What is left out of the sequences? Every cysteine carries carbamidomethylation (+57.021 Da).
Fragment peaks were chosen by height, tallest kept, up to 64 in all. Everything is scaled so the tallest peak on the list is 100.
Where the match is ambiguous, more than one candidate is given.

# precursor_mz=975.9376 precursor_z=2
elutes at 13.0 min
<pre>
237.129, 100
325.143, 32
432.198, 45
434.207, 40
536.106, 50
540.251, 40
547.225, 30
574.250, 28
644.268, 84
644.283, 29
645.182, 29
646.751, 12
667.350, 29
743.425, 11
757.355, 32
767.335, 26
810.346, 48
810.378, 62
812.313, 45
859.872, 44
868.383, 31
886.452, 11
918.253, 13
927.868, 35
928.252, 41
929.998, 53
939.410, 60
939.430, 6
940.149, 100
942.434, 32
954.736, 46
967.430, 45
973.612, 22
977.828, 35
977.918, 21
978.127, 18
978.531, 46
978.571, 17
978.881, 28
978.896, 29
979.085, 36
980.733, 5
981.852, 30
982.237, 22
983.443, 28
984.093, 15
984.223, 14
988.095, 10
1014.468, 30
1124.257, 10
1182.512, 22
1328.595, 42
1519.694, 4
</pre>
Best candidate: HVMQQGEQQQIPDPCR - 90%
Modified residues: only the fixed ones
Precursor mass error: -11.8 ppm
Matched intensity: 21%
Bonds covered: 6 of 15
Observed mass: 1949.861 Da
Peaks accounted for:
- 432.20: y3+
- 547.23: y4+
- 644.28: y5+
- 757.36: y6+
- 237.13: b2+
- 810.35: b7+
- 1519.69: b13+
- 868.38: y7-NH3+
- 967.43: prec-NH3++

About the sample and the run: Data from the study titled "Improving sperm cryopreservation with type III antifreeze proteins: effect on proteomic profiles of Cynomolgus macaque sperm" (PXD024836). Cleaved with trypsin. Acquired on timsTOF Pro.